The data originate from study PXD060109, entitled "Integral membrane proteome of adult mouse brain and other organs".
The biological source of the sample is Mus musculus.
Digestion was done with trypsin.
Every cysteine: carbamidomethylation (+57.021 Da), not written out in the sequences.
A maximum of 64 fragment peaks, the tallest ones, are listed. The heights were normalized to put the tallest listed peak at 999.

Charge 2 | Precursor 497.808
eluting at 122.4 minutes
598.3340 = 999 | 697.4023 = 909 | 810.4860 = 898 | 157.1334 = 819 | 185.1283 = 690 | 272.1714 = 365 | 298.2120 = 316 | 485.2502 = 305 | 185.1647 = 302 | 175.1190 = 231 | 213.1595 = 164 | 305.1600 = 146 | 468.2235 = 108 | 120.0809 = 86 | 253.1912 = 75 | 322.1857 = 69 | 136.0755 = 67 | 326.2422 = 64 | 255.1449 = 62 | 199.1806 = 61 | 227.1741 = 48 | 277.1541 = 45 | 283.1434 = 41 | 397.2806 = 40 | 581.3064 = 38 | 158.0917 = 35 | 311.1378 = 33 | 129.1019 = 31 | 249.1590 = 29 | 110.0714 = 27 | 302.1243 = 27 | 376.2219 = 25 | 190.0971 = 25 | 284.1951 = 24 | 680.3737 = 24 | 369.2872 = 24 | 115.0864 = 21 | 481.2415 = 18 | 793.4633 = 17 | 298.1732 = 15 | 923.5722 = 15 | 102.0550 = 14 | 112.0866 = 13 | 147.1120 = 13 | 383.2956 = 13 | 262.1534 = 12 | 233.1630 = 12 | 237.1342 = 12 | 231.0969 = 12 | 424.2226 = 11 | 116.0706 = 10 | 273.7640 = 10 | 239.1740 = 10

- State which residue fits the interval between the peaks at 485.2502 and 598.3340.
  The two peaks differ by 113.0838; this matches leucine or isoleucine (L/I), residue mass 113.0841.

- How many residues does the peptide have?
  Number of residues: 8.

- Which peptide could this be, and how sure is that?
  ALLVLYFR
Confidence: 99%

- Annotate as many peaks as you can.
  Imm-R-NH3 112.0866 | Imm-F 120.0809 | Imm-Y 136.0755 | a2 157.1334 | y1-NH3 158.0917 | y1 175.1190 | b2 185.1283 | LV-CO internal 185.1647 | LL-CO internal 199.1806 | LV internal 213.1595 | LL internal 227.1741 | LY-CO internal 249.1590 | LY internal 277.1541 | YF-CO internal 283.1434 | b3 298.2120 | y2-NH3 305.1600 | YF internal 311.1378 | y2 322.1857 | LLV internal 326.2422 | a4 369.2872 | VLY internal 376.2219 | b4 397.2806 | LYF internal 424.2226 | y3-NH3 468.2235 | y3 485.2502 | y4-NH3 581.3064 | y4 598.3340 | y5-NH3 680.3737 | y5 697.4023 | y6-NH3 793.4633 | y6 810.4860 | y7 923.5722